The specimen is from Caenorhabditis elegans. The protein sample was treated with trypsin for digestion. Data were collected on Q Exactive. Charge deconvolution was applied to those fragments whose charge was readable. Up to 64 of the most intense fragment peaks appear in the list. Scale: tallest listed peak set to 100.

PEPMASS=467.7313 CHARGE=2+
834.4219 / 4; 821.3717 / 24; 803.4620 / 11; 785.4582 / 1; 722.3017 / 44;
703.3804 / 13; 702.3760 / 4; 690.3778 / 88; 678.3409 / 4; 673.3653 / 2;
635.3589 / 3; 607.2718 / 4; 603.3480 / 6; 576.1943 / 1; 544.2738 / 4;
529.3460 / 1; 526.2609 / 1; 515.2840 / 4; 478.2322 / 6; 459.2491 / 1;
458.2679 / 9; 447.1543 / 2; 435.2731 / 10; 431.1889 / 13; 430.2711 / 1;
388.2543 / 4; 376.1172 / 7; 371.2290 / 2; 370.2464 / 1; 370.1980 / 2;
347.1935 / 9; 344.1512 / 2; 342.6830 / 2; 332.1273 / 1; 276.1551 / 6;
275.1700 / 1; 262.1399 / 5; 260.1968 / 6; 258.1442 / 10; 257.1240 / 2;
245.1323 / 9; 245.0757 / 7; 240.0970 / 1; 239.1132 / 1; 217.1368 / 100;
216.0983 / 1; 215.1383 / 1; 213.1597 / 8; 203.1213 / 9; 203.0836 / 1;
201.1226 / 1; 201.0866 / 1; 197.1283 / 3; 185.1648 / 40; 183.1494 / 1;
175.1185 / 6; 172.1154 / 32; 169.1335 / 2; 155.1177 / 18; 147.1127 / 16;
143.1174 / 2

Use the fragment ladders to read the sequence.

Neutral mass 933.448 Da (precursor m/z 467.7313, 2+).

y ladder, starting at 19.018 for water plus a proton, read from the C-terminus:
y1 147.1127: +128.0949 = K
y2 276.1551: +129.0424 = E
y3 347.1935: +71.0384 = A
y4 478.2322: +131.0387 = M
y5 607.2718: +129.0396 = E
y6 722.3017: +115.0299 = D
y7 821.3717: +99.0700 = V
Taking the last y ion from MH+ leaves 113.08 = L/I

Matched peptide: IVDEMAEK. Calculated mass: 933.448 Da. Telling L from I takes more than these masses.

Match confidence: 99%
Fragment assignments: 722.3017 = y6; 185.1648 = a2; 821.3717 = y7; 147.1127 = y1; 258.1442 = y2-H2O; 347.1935 = y3; 213.1597 = b2; 376.1172 = int(DEM); 478.2322 = y4; 276.1551 = y2; 607.2718 = y5; 447.1543 = int(DEMA); 332.1273 = int(EMA)